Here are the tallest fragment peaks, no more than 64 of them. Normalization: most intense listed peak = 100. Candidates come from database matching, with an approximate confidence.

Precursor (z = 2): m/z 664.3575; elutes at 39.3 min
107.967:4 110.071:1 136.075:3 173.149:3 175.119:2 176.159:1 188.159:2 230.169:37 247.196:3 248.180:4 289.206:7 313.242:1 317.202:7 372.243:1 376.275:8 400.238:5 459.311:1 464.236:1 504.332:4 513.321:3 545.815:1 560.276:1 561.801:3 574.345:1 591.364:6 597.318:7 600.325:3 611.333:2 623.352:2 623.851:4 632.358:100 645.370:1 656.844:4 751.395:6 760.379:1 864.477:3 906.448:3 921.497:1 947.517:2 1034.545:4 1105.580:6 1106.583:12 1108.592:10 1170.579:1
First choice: (tmt)-SM(ox)LC(cam)SQK(tmt) (near certain)
PTMs: a TMT 6/10/11-plex tag on the N-terminus, oxidation on M2, carbamidomethylation on C4 and a TMT 6/10/11-plex tag on K7; Chemical formula: C49[13C]8H100N12[15N]2O17S2; Monoisotopic mass: 1326.7041 Da; Explained intensity: 67%; Bond coverage: 6 of 6; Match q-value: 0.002; Protein match: DNA repair protein RAD50 (Rad50, P70388); Residues whose order the peaks leave open: none
Fragment matches:
230.169 → tag ion
289.206 → a1
317.202 → b1
376.275 → y1
400.238 → b2-CH4SO
464.236 → b2
504.332 → y2
513.321 → b3-CH4SO
591.364 → y3
632.358 → precursor-CH4SO 2+
751.395 → y4
760.379 → b5-CH4SO
864.477 → y5
947.517 → y6-CH4SO

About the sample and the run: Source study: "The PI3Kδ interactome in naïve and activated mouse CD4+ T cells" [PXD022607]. Source species: Mus musculus. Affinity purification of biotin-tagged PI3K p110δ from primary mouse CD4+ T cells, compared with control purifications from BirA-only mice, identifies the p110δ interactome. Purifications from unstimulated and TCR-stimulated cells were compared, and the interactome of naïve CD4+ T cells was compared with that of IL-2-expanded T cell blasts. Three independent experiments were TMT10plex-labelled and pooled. Recorded for this sample: material: CD4+ T cell blasts; extract: streptavidin affinity purification; mixed: p110δ-AviTag vs control pull-down, unstimulated vs TCR-stimulated. The protein sample was treated with trypsin for digestion. MS/MS on Q Exactive Plus, fragmentation by HCD.